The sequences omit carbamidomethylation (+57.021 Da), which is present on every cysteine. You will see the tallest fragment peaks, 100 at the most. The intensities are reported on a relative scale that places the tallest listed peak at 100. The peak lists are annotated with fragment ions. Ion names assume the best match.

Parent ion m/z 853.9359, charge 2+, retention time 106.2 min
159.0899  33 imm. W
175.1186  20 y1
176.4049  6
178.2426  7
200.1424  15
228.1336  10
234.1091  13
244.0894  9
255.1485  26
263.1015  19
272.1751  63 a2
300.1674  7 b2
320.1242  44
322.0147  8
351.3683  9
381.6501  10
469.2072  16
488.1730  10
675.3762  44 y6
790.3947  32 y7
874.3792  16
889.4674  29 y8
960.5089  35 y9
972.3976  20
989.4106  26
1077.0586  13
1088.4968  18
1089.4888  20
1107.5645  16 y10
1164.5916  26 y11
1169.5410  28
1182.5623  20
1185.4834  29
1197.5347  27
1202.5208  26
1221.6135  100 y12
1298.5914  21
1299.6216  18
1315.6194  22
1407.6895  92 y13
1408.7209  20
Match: WIWGGFAVDNATLTR
Confidence: high
Modified residues: none
Theoretical neutral mass: 1705.8576 Da
Precursor mass error: -0.2 ppm
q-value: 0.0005
Neutral mass: 1705.857 Da
Residues whose order the peaks leave open: W1-I2, N10-T14

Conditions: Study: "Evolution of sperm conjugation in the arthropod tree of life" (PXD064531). Sample details: organism: Lepyronia quadrangularis; material: spermatostyles (pooled from several males); extract: SDS-PAGE gel slice, in-gel tryptic digest; fraction: gel slice 4. Digest: trypsin. Mass spectrometer used: Orbitrap Fusion Lumos.